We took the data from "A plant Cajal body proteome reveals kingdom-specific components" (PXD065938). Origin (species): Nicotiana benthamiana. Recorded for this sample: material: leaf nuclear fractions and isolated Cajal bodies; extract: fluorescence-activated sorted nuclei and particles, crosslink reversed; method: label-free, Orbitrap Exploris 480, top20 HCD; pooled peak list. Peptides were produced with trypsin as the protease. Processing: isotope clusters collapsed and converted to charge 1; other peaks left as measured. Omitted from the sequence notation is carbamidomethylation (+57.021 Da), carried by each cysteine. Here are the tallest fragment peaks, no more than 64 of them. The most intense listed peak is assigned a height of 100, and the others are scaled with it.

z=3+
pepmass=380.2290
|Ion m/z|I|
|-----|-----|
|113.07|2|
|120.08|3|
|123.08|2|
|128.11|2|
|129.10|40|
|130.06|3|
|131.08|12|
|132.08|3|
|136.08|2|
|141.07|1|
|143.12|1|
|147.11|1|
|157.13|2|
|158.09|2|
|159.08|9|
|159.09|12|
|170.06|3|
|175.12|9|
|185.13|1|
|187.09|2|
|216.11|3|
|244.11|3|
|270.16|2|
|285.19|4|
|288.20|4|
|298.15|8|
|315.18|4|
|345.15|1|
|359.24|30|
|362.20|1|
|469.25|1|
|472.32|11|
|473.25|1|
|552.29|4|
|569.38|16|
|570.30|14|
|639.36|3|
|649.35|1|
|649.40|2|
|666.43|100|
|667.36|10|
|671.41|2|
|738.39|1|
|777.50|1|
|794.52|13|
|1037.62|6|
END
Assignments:
m/z 175.12: y1
m/z 288.20: y2
m/z 359.24: y3
m/z 472.32: y4
m/z 569.38: y5
m/z 285.19: y5 2+
m/z 666.43: y6
m/z 794.52: y7
m/z 1037.62: y9
m/z 159.08: b2
m/z 345.15: b3
m/z 473.25: b4
m/z 570.30: b5
m/z 667.36: b6
m/z 158.09: y1-NH3
m/z 649.40: y6-NH3
m/z 777.50: y7-NH3
m/z 141.07: b2-H2O
m/z 552.29: b5-H2O
m/z 649.35: b6-H2O
m/z 131.08: a2
m/z 639.36: a6
m/z 157.13: internal LA-CO
m/z 185.13: internal LA
m/z 216.11: internal GW-CO
m/z 244.11: internal GW
m/z 315.18: internal WK
m/z 469.25: internal GWKP
m/z 159.09: W immonium
Peptide call: TGWKPPLAIR
Reliability: high, 99%
Theoretical neutral mass: 1137.6659 Da | Error: -0.6 ppm | Share of listed intensity explained: 78% | Backbone bonds with an ion: 9 of 9